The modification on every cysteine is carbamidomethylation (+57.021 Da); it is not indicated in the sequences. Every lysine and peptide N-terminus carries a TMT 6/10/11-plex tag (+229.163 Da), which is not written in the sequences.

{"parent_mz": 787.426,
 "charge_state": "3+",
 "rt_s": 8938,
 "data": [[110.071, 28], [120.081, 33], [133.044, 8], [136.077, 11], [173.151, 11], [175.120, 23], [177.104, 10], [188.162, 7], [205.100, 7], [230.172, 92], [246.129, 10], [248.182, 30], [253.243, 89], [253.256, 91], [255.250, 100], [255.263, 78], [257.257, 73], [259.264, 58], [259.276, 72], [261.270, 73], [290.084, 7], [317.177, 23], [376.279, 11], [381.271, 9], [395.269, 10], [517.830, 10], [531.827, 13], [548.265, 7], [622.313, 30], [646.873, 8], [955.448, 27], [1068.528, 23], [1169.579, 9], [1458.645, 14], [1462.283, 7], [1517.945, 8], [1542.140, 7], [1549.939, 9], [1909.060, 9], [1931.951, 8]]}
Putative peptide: KTTICETLGFEGWGFR - near certain, 99%
Modifications: only the fixed ones; Chemical formula: C102[13C]8H168N24[15N]2O29S; Theoretical neutral mass: 2359.2400 Da; Protein match: GPR158/179 extracellular domain-containing protein (MGAL_10B008143, A0A8B6F1F9); Location: 357-372; Order not fixed by the main ion series: K1-T3, G9-E11, G12-F15
Explained peaks: {"175.12": "y1", "622.31": "y5", "955.45": "y8", "1068.53": "y9", "1169.58": "y10", "1458.65": "y12", "395.27": "b3(2+)", "531.83": "b5(2+)", "646.87": "b7(2+)", "548.27": "y4-NH3", "120.08": "imm(F)", "133.04": "imm(C(cam))", "230.17": "cleaved tag"}

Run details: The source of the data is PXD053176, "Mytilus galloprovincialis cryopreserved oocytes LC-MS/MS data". Species: Mytilus galloprovincialis. Sample conditions: material: oocytes; multiplexed conditions: seawater control, DMSO 1.5 M, ethylene glycol 1.5 M, each cryoprotectant with flash freezing or monitored slow freezing; fraction: 8. The proteins underwent trypsin digestion. MS instrument: LTQ Orbitrap Elite.